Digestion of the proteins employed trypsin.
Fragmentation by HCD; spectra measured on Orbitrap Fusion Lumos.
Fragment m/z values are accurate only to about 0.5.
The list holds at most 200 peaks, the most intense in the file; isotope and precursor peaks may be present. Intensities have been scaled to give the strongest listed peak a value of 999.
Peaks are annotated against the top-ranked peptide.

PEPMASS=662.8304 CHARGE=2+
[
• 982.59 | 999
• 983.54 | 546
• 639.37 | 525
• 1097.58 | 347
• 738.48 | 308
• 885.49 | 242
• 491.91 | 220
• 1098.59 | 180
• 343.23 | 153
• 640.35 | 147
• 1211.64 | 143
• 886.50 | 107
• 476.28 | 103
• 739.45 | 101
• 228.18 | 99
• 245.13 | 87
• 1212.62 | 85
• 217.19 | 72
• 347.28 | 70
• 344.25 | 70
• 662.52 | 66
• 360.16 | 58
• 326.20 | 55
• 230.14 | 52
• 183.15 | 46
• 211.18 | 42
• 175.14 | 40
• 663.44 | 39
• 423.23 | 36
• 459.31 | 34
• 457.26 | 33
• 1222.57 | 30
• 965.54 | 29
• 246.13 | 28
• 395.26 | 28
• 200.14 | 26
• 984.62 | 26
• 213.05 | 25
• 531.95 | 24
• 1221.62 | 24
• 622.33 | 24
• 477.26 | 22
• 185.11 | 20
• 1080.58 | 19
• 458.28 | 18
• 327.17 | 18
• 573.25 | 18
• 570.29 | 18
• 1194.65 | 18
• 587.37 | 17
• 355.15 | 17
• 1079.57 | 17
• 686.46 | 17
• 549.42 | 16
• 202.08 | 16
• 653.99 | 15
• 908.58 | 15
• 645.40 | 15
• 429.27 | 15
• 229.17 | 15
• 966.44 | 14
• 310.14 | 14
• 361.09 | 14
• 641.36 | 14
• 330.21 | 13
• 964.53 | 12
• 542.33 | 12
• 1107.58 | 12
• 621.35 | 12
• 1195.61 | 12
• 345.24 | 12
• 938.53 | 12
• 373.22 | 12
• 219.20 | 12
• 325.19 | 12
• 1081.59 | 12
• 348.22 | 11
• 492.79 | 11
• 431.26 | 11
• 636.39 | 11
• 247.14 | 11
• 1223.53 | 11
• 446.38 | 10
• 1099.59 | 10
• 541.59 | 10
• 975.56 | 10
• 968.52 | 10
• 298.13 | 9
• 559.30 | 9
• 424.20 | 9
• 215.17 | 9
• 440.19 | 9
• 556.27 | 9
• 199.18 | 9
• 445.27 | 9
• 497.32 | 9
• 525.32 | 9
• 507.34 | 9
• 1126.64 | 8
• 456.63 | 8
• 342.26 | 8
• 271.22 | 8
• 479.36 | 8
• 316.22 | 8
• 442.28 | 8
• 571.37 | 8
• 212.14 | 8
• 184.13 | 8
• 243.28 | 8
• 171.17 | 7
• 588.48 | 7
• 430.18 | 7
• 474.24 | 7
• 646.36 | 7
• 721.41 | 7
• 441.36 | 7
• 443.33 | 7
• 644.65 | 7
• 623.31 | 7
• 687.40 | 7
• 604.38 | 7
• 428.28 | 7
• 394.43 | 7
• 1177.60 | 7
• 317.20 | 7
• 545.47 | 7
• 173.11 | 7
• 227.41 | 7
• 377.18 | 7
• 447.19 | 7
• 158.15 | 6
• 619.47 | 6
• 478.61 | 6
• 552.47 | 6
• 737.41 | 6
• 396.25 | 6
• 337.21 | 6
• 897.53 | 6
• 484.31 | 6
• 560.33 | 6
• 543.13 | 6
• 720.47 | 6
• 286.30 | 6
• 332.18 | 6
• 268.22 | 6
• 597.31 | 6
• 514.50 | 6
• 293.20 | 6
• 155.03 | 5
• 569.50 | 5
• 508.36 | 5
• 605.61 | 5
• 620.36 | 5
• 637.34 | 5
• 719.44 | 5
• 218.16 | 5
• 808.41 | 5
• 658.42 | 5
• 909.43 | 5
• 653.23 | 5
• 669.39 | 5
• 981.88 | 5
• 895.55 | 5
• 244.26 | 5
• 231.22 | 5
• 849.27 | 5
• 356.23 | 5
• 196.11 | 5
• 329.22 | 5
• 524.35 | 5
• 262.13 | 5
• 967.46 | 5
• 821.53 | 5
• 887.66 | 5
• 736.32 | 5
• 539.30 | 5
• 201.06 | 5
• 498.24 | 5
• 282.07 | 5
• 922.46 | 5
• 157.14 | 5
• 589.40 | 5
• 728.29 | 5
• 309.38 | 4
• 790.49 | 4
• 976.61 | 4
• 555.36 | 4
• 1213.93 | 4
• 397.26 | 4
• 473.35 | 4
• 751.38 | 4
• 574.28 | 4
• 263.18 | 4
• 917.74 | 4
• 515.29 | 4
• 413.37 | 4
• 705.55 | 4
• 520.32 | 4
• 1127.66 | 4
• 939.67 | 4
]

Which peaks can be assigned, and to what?
175.14	y1
347.28	y3
476.28	y4
639.37	y5
738.48	y6
885.49	y7
982.59	y8
491.91	y8^2+
1097.58	y9
1211.64	y10
228.18	b2
343.23	b3
459.31	y4-17
622.33	y5-17
965.54	y8-17
211.18	b2-17
326.20	b3-17
423.23	b4-17
200.14	a2
424.20	b4-17 M+1
477.26	y4 M+1
623.31	y5-17 M+1
640.35	y5 M+1
739.45	y6 M+1
886.50	y7 M+1
966.44	y8-17 M+1
983.54	y8 M+1
1098.59	y9 M+1
1212.62	y10 M+1

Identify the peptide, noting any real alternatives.
INDPFVYETAR (0.99)

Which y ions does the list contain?
y1, y3, y4, y5, y6, y7, y8, y9 and y10.

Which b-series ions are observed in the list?
b2 and b3.